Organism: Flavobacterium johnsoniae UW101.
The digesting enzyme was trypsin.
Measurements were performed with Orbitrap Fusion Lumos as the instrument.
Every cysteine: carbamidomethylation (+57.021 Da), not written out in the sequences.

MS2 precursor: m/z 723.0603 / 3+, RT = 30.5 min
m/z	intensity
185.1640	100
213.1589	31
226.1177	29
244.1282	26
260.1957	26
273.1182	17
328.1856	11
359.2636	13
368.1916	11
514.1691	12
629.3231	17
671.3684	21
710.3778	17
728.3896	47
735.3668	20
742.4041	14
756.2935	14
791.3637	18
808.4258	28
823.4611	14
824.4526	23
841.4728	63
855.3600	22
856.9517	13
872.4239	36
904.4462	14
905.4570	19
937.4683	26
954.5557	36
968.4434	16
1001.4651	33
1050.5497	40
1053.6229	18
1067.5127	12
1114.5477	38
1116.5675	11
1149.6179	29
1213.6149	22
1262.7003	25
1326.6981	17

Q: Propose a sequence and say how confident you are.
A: LVDKGNTILVIEHNM(+15.99)DVIK
Estimated confidence: 99%
Close rivals: none in contention

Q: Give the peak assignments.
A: 185.16 a2; 841.47 b8; 728.39 b7; 1050.55 y9-CH4SO; 1114.55 y9; 872.42 y7; 954.56 b9; 1001.47 y8; 213.16 b2; 1149.62 y10-CH4SO; 808.43 y7-CH4SO; 260.20 y2; 244.13 int DK; 937.47 y8-CH4SO; 1262.70 y11-CH4SO; 824.45 b8-NH3; 1213.61 y10; 671.37 y6-CH4SO; 735.37 y6; 1053.62 b10; 273.12 int GNT; 1326.70 y11; 710.38 b7-H2O; 823.46 b8-H2O; 359.26 y3; 514.17 int HNM(+15.99)D; 328.19 b3